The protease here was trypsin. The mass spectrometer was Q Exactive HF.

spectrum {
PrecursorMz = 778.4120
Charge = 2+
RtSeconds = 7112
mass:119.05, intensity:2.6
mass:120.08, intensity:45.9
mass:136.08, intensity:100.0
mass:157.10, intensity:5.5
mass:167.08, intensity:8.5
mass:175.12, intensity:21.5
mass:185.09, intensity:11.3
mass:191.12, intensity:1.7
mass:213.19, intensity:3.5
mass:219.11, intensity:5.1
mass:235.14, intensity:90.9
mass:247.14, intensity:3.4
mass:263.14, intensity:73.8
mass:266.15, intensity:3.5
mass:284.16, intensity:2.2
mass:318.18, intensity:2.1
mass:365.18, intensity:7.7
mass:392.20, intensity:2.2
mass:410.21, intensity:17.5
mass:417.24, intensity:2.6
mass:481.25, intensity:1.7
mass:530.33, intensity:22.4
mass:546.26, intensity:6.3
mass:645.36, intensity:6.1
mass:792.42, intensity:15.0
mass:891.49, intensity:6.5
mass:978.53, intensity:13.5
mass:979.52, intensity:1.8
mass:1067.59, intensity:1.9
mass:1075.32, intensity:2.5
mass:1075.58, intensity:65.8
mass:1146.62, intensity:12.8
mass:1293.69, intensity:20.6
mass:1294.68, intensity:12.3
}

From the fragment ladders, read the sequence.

Precursor m/z 778.4120 at 2+ works out to 1554.809 Da neutral mass.

From the C-terminus, the y series, with water plus one proton (19.018) as its origin:
y1 175.12: +156.10 = R
y3 417.24: +242.12 = a gap that could be E + L/I, or K + N, or N + Q
y4 530.33: +113.09 = L/I
y5 645.36: +115.03 = D
y6 792.42: +147.06 = F
y7 891.49: +99.07 = V
y8 978.53: +87.04 = S
y9 1075.58: +97.05 = P
y10 1146.62: +71.04 = A
y11 1293.69: +147.07 = F
Intact peptide (MH+) less the final y ion: 262.13 = a gap that could be V + Y

b ladder as read from the N-terminus, with a proton (1.007) as the base:
b2 263.14: +262.13 = a gap that could be V + Y
b3 410.21: +147.07 = F
b4 481.25: +71.04 = A

Putting the steps together: [262.13 Da]FAPSVFDL[242.12 Da]R. This is not a full sequence. Mass does not tell L from I, so L stands for either.

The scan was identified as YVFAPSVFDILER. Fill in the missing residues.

YV weighs 262.132, for the gap of 262.13.
LE weighs 242.127, for the gap of 242.12.
Calculated mass 1554.808 Da; observed 1554.809 Da.

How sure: almost certain
Fragment matches:
immonium F	120.08
immonium Y	136.08
internal PS-CO	157.10
internal PS-H2O	167.08
y1	175.12
internal PS	185.09
internal FA-CO	191.12
internal FA	219.11
a2	235.14
internal VF	247.14
b2	263.14
internal PSV-H2O	266.15
internal PSV	284.16
internal VFA	318.18
b3-H2O	392.20
b3	410.21
y3	417.24
b4	481.25
y4	530.33
internal PSVFD	546.26
y5	645.36
y6	792.42
y7	891.49
y8	978.53
y9	1075.58
y10	1146.62
y11	1293.69